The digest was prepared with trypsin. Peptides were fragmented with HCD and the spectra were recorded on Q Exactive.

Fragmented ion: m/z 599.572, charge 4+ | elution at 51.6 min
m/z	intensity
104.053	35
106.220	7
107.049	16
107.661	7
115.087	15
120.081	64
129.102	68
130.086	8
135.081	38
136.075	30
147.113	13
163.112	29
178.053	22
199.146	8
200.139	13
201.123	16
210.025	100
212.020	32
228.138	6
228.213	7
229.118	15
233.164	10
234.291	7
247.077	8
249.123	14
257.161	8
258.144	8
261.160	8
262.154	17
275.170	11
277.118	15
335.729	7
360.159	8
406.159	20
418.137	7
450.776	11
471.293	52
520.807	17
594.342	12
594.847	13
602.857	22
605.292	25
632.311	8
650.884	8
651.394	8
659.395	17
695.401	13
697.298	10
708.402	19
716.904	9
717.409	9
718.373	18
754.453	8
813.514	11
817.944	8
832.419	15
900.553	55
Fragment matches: {"147.113": "y1+ +K", "275.170": "y2+ +Q", "471.293": "y4+ +PV", "813.514": "y7+ +TLK", "900.553": "y8+ +S", "450.776": "y8++", "602.857": "y10++ +FR[+0.9840]", "659.395": "y11++ +L", "716.904": "y12++ +D", "200.139": "b2+ +AK", "605.292": "b5+ +FEE", "718.373": "b6+ +L", "832.419": "b7+ +N", "129.102": "y1-H2O+", "130.086": "y1-NH3+", "257.161": "y2-H2O+", "258.144": "y2-NH3+", "520.807": "y9-NH3++", "594.342": "y10-NH3++", "650.884": "y11-NH3++", "708.402": "y12-NH3++", "201.123": "internal DL-CO", "229.118": "internal DL", "233.164": "internal LF-CO", "249.123": "internal FE-CO", "261.160": "internal LF", "277.118": "internal FE", "360.159": "internal MDL", "406.159": "internal FEE", "104.053": "imm M", "120.081": "imm F", "594.847": "y10-NH3++ iso1", "717.409": "y12++ iso1"}
Sequence: AKFEELNMDLFR[+0.9840]STLKPVQK (confidence 90%)
Mods: citrullination on R12
Chemical formula: C108H175N27O32S
Bonds covered: 12 of 19
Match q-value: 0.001
Precursor neutral mass: 2394.259 Da
Stretches of unproven order: A1-K2, F3-E5, F11-R12, T14-K16, P17-V18